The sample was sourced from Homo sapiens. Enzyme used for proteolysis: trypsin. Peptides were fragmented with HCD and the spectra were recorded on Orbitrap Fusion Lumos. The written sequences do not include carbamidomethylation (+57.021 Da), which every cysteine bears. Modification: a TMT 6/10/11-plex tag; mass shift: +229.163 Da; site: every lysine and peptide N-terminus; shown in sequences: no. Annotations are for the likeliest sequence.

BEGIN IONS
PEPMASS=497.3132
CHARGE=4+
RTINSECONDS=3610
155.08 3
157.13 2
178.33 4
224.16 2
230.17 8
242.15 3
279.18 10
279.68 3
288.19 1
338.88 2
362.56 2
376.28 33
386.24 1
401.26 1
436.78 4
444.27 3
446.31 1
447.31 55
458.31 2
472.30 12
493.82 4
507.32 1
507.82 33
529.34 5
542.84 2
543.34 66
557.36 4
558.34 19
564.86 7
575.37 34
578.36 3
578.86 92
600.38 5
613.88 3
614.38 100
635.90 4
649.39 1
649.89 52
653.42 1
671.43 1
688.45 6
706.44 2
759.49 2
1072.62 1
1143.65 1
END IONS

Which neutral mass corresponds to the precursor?
1985.224 Da, the result of (m/z minus 1.00728) times 4.

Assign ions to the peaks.
y2++ (224.16), tag ion (230.17), internal-LQ (242.15), y3++ (288.19), y1 (376.28), b3++ (401.26), b4++ (436.78), b2 (444.27), y2 (447.31), b5++ (472.30), b6++ (507.82), b7++ (543.34), y3-H2O (557.36), y3-NH3 (558.34), y3 (575.37), b8++ (578.86), b9++ (614.38), b10++ (649.89), y4-NH3 (671.43), y4 (688.45), b11++ (706.44), y5 (759.49)

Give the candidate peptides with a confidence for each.
VDKAAAAAAALQAK
Est. probability: 0.99
Could also be: -

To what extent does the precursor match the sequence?
Error in ppm: -0.3 (calculated m/z 497.3133).

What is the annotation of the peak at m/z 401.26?
Ion: b3++. m/z: 401.26. Corresponds to the first 3 residues (VDK), charge 2+.

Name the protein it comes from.
Large ribosomal subunit protein uL4 (RPL4, P36578), residues 351 to 364.